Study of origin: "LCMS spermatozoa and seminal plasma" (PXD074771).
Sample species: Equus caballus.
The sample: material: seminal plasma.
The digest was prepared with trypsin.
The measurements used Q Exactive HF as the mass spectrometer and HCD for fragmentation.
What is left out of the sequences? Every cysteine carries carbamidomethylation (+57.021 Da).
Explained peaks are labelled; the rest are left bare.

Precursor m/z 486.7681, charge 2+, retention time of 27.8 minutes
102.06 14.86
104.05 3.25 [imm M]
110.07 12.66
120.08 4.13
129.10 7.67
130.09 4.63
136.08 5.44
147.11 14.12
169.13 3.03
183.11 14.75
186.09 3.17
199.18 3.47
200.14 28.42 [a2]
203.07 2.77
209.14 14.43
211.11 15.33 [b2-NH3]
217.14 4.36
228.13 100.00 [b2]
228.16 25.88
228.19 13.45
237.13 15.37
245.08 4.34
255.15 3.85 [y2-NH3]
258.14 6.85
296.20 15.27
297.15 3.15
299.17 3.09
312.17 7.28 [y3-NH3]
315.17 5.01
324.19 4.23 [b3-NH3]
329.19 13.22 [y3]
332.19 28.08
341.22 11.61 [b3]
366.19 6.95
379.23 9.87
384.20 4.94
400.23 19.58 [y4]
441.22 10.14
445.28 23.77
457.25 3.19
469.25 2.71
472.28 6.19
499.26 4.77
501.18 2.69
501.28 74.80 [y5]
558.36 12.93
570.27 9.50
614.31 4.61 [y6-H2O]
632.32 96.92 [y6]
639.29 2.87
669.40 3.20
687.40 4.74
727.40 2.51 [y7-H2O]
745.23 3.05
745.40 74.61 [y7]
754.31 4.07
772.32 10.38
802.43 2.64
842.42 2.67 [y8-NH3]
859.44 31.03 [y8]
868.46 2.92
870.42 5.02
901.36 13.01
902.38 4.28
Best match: LNIMTAGPR
Reliability: very strong
Mods: none; Calculated monoisotopic mass: 971.5222 Da; Intensity explained: 56%; Bond coverage: 6 of 8; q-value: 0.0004; Neutral mass: 971.522 Da; Order not fixed by the main ion series: G7-R9